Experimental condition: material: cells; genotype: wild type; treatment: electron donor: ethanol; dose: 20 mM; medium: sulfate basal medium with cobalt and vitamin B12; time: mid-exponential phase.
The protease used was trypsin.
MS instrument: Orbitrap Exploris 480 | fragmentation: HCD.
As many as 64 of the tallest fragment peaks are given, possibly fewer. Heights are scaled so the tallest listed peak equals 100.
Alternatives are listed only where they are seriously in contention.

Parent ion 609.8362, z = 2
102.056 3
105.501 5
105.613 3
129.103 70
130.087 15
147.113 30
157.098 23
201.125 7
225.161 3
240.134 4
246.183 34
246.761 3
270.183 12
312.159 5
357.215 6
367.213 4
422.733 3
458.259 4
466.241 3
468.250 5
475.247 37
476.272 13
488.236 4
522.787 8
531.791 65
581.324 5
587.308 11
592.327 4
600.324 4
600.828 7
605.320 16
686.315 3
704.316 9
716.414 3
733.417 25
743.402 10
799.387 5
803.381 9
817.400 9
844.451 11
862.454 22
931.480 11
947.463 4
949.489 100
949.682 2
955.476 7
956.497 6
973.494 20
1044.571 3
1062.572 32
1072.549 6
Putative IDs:
* GVISEKETEVK (0.99)
Calculated mass: 1217.6503 Da
Explained intensity: 88%
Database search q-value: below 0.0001
Source protein: Aldehyde ferredoxin oxidoreductase (C3Y92_10990, A0A4P6I1Q1)
Neutral mass: 1217.658 Da
Order taken from the database: none
Peak annotations: 949.489 (y8); 129.103 (a2); 531.791 (y9^2); 475.247 (y8^2); 246.183 (y2); 1062.572 (y9); 147.113 (y1); 733.417 (y6); 157.098 (b2); 862.454 (y7); 973.494 (b9); 605.320 (y5); 130.087 (y1-NH3); 476.272 (y4); 270.183 (b3); 844.451 (b8); 587.308 (y5-H2O); 931.480 (y8-H2O); 743.402 (b7); 522.787 (y9-H2O^2); 201.125 (internal IS); 955.476 (b9-H2O); 600.828 (precursor-H2O^2); 357.215 (b4); 1072.549 (b10); 581.324 (y10^2); 468.250 (b5-H2O); 367.213 (y6^2); 458.259 (y4-H2O); 488.236 (internal EKET); 466.241 (y8-H2O^2); 102.056 (immonium E); 1044.571 (y9-H2O); 422.733 (b8^2)